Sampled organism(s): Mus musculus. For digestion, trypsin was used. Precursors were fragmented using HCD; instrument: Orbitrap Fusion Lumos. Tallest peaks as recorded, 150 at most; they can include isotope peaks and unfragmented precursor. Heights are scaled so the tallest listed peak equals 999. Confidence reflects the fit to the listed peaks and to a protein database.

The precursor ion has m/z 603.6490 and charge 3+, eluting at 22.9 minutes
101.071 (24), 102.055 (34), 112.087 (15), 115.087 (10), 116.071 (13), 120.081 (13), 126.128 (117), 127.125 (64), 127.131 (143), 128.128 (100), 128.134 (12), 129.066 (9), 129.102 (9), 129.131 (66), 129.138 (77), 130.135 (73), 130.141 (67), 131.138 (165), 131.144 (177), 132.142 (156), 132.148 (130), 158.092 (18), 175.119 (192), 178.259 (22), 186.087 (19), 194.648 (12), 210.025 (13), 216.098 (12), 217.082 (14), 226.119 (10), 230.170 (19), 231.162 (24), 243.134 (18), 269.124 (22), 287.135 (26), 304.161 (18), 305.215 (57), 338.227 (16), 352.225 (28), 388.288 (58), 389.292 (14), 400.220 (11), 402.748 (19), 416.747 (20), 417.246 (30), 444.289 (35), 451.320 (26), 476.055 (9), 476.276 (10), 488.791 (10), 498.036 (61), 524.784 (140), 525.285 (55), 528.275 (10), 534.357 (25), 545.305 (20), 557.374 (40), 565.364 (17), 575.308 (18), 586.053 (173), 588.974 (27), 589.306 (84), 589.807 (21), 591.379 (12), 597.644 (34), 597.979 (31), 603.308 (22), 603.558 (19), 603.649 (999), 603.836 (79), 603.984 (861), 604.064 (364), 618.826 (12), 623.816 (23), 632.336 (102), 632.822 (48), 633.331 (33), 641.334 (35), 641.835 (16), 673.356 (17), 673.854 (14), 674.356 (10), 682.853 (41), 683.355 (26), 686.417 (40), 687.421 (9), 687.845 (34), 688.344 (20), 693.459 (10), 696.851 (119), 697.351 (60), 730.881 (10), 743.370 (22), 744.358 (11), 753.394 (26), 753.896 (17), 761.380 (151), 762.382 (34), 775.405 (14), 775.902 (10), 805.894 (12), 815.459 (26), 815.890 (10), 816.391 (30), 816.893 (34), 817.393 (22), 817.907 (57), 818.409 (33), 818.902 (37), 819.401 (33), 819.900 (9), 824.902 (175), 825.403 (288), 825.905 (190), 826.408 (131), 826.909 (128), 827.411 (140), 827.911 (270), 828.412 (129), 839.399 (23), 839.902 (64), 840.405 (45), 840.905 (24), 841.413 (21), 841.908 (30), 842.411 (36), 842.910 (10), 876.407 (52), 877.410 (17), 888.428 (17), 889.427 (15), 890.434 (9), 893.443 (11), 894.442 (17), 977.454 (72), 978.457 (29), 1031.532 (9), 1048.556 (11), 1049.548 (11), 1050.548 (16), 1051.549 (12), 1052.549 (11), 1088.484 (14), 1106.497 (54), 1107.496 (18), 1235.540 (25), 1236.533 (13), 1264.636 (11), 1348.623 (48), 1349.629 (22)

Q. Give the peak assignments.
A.
| m/z | ion |
|---|---|
| 175.119 | y1+ +R |
| 304.161 | y2+ +E |
| 417.246 | y3+ +L |
| 545.305 | y4+ +Q |
| 632.336 | y5+ +S |
| 761.380 | y6+ +E |
| 876.407 | y7+ +D |
| 977.454 | y8+ +T |
| 1106.497 | y9+ +E |
| 1235.540 | y10+ +E |
| 1348.623 | y11+ +L |
| 231.162 | b1++ +[+304.2071]-R |
| 352.225 | b3++ +LE |
| 416.747 | b4++ +E |
| 1048.556 | b6+ +TD |
| 524.784 | b6++ |
| 589.306 | b7++ +E |
| 1264.636 | b8+ +S |
| 632.822 | b8++ |
| 696.851 | b9++ +Q |
| 753.394 | b10++ +L |
| 817.907 | b11++ +E |
| 158.092 | y1-NH3+ |
| 287.135 | y2-NH3+ |
| 400.220 | y3-NH3+ |
| 528.275 | y4-NH3+ |
| 743.370 | y6-H2O+ |
| 744.358 | y6-NH3+ |
| 1088.484 | y9-H2O+ |
| 557.374 | b2-NH3+ |
| 686.417 | b3-NH3+ |
| 815.459 | b4-NH3+ |
| 1031.532 | b6-NH3+ |
| 623.816 | b8-H2O++ |
| 687.845 | b9-H2O++ |
| 597.644 | precursor-H2O+++ |
| 603.649 | precursor+++ |
| 216.098 | internal-SQ |
| 217.082 | internal-TD |
| 243.134 | internal-LE |
| 101.071 | Q immonium |
| 102.055 | E immonium |
| 112.087 | R-NH3 immonium |
| 305.215 | cleaved tag |
| 126.128 | reporter ion |
| 127.125 | reporter ion |
| 127.131 | reporter ion |
| 128.128 | reporter ion |
| 128.134 | reporter ion |
| 129.131 | reporter ion |
| 129.138 | reporter ion |
| 130.135 | reporter ion |
| 130.141 | reporter ion |
| 131.138 | reporter ion |
| 131.144 | reporter ion |
| 132.142 | reporter ion |
| 132.148 | reporter ion |
| 525.285 | b6++ isotope |
| 589.807 | b7++ isotope |
| 597.979 | precursor-H2O+++ isotope |
| 603.984 | precursor+++ isotope |
| 687.421 | b3-NH3+ isotope |
| 688.344 | b9-H2O++ isotope |
| 697.351 | b9++ isotope |
| 753.896 | b10++ isotope |
| 762.382 | y6+ isotope |
| 818.409 | b11++ isotope |
| 877.410 | y7+ isotope |
| 978.457 | y8+ isotope |
| 1107.496 | y9+ isotope |
| 1236.533 | y10+ isotope |
| 1349.629 | y11+ isotope |

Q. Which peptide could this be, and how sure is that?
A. [+304.2071]-RLEETDESQLER
Confidence: very high
Next best: none found

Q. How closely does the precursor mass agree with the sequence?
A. Theoretical m/z 603.6485; mass error +0.8 ppm.